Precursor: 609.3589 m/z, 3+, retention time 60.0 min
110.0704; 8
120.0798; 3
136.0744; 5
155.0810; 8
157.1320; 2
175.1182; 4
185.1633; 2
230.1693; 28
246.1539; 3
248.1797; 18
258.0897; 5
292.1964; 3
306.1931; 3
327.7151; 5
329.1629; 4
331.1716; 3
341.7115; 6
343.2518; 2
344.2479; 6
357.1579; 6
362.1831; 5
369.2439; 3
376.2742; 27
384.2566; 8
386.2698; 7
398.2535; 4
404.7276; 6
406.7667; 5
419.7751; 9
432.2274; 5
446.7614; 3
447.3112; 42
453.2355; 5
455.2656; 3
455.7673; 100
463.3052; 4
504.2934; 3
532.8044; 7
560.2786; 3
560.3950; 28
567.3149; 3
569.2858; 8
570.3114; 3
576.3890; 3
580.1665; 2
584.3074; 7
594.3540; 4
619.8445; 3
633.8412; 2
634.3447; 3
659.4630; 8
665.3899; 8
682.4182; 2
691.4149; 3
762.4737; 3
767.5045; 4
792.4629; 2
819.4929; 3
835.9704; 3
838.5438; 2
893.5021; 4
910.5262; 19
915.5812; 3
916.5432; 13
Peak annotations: 376.2742 (y_1), 447.3112 (y_2), 560.3950 (y_3), 659.4630 (y_4), 762.4737 (y_5), 819.4929 (y_6), 916.5432 (y_7), 386.2698 (b_1), 306.1931 (b_4^2+), 682.4182 (b_5), 341.7115 (b_5^2+), 398.2535 (b_6^2+), 910.5262 (b_7), 455.7673 (b_7^2+), 504.2934 (b_8^2+), 532.8044 (b_9^2+), 584.3074 (b_10^2+), 633.8412 (b_11^2+), 594.3540 (b_4-NH3), 665.3899 (b_5-NH3), 893.5021 (b_7-NH3), 446.7614 (b_7-H2O^2+), 155.0810 (PG internal), 258.0897 (PGC internal), 357.1579 (PGCV internal), 230.1693 (cleaved tag), 634.3447 (b_11^2+ 13C)
ID: (+229.16)-RPGAALDPGCVIAK(+229.16)
ID confidence: firm, 99%
Modifications: a TMT 6/10/11-plex tag on the N-terminus and a TMT 6/10/11-plex tag on K14
Calculated monoisotopic mass: 1825.0650 Da

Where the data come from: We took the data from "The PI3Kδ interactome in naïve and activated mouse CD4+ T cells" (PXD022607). Organism: Mus musculus. Conditions of this sample: material: CD4+ T cell blasts; extract: streptavidin affinity purification; mixed: p110δ-AviTag vs control pull-down, unstimulated vs TCR-stimulated. Digested with trypsin. Peptides were fragmented with HCD and the spectra were recorded on Q Exactive Plus.